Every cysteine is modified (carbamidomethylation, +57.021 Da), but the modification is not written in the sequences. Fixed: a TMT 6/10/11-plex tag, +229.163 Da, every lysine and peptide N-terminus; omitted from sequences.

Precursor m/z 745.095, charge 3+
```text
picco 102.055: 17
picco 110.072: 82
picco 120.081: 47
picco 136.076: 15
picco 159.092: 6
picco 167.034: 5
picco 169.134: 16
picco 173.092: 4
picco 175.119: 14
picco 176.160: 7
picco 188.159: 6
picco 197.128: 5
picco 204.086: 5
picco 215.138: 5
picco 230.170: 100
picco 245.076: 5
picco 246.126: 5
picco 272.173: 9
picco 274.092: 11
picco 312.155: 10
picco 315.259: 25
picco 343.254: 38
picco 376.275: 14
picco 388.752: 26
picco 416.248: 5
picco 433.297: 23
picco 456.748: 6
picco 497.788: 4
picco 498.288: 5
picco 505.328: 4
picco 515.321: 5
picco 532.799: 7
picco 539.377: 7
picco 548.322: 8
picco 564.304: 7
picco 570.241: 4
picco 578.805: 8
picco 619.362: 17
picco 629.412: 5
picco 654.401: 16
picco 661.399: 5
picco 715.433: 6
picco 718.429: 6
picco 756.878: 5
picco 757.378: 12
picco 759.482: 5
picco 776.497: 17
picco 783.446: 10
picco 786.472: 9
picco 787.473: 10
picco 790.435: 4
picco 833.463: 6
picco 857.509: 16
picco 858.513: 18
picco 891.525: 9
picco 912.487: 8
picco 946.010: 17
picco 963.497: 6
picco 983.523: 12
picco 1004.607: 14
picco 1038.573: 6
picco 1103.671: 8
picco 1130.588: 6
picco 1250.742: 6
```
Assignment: LPVDEEAFVIDFKPR [99%]
Modified residues: only the fixed ones
Calculated mass: 2232.2560 Da
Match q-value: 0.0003
Measured neutral mass: 2232.263 Da
Stretches of unproven order: P2-V3, F12-K13
Interpreted peaks:
```text
picco 102.055: 17 Imm-E
picco 110.072: 82 unknown
picco 120.081: 47 Imm-F
picco 136.076: 15 unknown
picco 159.092: 6 unknown
picco 167.034: 5 unknown
picco 169.134: 16 unknown
picco 173.092: 4 unknown
picco 175.119: 14 y1
picco 176.160: 7 unknown
picco 188.159: 6 unknown
picco 197.128: 5 unknown
picco 204.086: 5 unknown
picco 215.138: 5 unknown
picco 230.170: 100 whole tag
picco 245.076: 5 unknown
picco 246.126: 5 unknown
picco 272.173: 9 y2
picco 274.092: 11 unknown
picco 312.155: 10 internal-PVD
picco 315.259: 25 a1
picco 343.254: 38 b1
picco 376.275: 14 unknown
picco 388.752: 26 y4^2
picco 416.248: 5 unknown
picco 433.297: 23 unknown
picco 456.748: 6 unknown
picco 497.788: 4 unknown
picco 498.288: 5 unknown
picco 505.328: 4 unknown
picco 515.321: 5 unknown
picco 532.799: 7 unknown
picco 539.377: 7 b3
picco 548.322: 8 unknown
picco 564.304: 7 unknown
picco 570.241: 4 internal-PVDEE
picco 578.805: 8 unknown
picco 619.362: 17 unknown
picco 629.412: 5 unknown
picco 654.401: 16 b4
picco 661.399: 5 y9^2
picco 715.433: 6 unknown
picco 718.429: 6 unknown
picco 756.878: 5 unknown
picco 757.378: 12 unknown
picco 759.482: 5 unknown
picco 776.497: 17 y4
picco 783.446: 10 b5
picco 786.472: 9 unknown
picco 787.473: 10 unknown
picco 790.435: 4 y11^2
picco 833.463: 6 unknown
picco 857.509: 16 unknown
picco 858.513: 18 unknown
picco 891.525: 9 y5
picco 912.487: 8 b6
picco 946.010: 17 y14^2
picco 963.497: 6 unknown
picco 983.523: 12 b7
picco 1004.607: 14 y6
picco 1038.573: 6 unknown
picco 1103.671: 8 y7
picco 1130.588: 6 b8
picco 1250.742: 6 y8
```
Likely co-fragmented peptide: WVLSAAHCLEDVADGK (3+), giving y1 376.275, y2 433.297, b2 515.321, y3 548.322, y4 619.362, b4 715.433, y5 718.429, b5 786.472, b6 857.509

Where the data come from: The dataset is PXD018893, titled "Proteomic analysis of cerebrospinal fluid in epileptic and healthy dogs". This one is from Canis lupus familiaris. Conditions of this sample: material: cerebrospinal fluid. The digest was prepared with trypsin. Measurements were performed with Q Exactive Plus as the instrument.